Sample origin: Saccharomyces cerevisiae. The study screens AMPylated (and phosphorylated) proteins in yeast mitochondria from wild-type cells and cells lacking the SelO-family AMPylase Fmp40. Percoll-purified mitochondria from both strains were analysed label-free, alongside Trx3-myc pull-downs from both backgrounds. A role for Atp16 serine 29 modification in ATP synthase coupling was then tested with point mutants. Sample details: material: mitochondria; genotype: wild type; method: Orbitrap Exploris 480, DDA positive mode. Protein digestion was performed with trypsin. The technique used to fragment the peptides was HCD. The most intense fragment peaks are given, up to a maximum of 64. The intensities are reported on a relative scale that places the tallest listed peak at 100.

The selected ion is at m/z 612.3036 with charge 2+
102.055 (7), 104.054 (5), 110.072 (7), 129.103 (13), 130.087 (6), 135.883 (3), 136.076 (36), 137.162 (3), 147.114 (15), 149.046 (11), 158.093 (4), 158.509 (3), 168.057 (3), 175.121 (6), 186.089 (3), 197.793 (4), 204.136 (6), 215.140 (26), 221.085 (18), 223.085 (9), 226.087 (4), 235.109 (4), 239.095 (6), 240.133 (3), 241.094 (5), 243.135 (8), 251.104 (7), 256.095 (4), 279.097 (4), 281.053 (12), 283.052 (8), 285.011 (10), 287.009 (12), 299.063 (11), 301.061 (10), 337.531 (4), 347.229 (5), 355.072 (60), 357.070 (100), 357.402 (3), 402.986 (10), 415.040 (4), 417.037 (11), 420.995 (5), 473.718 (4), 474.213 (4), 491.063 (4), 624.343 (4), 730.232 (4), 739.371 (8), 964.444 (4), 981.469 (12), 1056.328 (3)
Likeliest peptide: LENQDNYSIK (99%)
Chemical formula: C52H82N14O20; Error: +7.9 ppm; Explained intensity: 26%; Bond coverage: 5 of 9; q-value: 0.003; Protein: [Pyruvate dehydrogenase [acetyl-transferring]]-phosphatase 2, mitochondrial (PTC6, P25646); Location: 40-49; Species: Saccharomyces cerevisiae; Neutral mass: 1222.593 Da
Ion assignments: y(1) = 147.11, y(3) = 347.23, y(5) = 624.34, y(6) = 739.37, y(8) = 981.47, b(2) = 243.14, y(1)-H2O = 129.10, y(1)-NH3 = 130.09, y(8)-NH3 = 964.44, a(2) = 215.14, immonium E = 102.06, immonium Y = 136.08